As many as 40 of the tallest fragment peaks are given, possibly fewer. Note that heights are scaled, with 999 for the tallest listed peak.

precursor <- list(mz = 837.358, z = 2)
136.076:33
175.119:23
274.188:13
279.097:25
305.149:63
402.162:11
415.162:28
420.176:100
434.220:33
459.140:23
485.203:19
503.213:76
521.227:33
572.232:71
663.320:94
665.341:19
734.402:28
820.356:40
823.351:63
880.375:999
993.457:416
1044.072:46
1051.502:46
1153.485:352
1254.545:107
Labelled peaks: y1+ +R = 175.119 | y2+ +V = 274.188 | y3+ +C(cam) = 434.220 | y5+ +TQ = 663.320 | y6+ +C(cam) = 823.351 | y7+ +G = 880.375 | y8+ +I = 993.457 | y9+ +C(cam) = 1153.485 | y10+ +T = 1254.545 | b2+ +(fo)-IY = 305.149 | b3+ +D = 420.176 | b4+ +T = 521.227 | b3-H2O+ = 402.162 | b4-H2O+ = 503.213 | YD internal = 279.097 | imm(Y) = 136.076
Call: (fo)-IYDTC(cam)IGC(cam)TQC(cam)VR
Assignment confidence: 0.85
PTMs: formylation on the N-terminus, carbamidomethylation on C5, carbamidomethylation on C8 and carbamidomethylation on C11
Elemental formula: C67H108N20O24S3
Calculated mass: 1672.7007 Da
Share of listed intensity explained: 88%
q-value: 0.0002
From protein: Photosystem I iron-sulfur center (psaC, Q00914)
Residues: 7-19
Organism: Chlamydomonas reinhardtii
Order taken from the database: I1-Y2, T9-Q10

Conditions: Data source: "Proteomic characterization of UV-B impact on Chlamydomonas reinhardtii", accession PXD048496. This one is from Chlamydomonas reinhardtii. The sample: material: cells, membrane-enriched pellet; treatment: UV-B; time: 16 h; medium: High Salt Medium. Cleaved with trypsin. MS instrument: Q Exactive HF.